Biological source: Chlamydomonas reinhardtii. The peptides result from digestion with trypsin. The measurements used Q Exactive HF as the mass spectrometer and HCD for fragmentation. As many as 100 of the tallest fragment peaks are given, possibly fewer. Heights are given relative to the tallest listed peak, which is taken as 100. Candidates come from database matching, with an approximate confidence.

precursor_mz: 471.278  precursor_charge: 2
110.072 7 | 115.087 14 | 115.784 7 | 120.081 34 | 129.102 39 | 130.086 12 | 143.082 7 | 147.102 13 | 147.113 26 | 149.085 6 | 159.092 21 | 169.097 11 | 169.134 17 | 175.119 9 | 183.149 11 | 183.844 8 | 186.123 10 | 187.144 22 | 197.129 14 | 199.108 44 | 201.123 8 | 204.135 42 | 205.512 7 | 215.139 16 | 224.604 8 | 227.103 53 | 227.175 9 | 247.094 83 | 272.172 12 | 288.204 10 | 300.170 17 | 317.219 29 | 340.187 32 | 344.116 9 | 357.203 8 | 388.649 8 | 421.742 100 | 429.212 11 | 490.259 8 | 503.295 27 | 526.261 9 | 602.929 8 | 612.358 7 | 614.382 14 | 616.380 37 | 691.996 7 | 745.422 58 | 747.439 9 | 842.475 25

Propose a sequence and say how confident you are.
VPELWLGK 99%

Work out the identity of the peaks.
147.113 is y1; 204.135 is y2; 317.219 is y3; 503.295 is y4; 616.380 is y5; 745.422 is y6; 842.475 is y7; 421.742 is y7(2+); 197.129 is b2; 129.102 is y1-H2O; 130.086 is y1-NH3; 186.123 is y2-H2O; 169.134 is a2; 199.108 is internal-PE-CO; 227.103 is internal-PE; 300.170 is internal-LW; 340.187 is internal-PEL; 429.212 is internal-ELW; 159.092 is immonium W

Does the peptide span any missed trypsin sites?
No, none.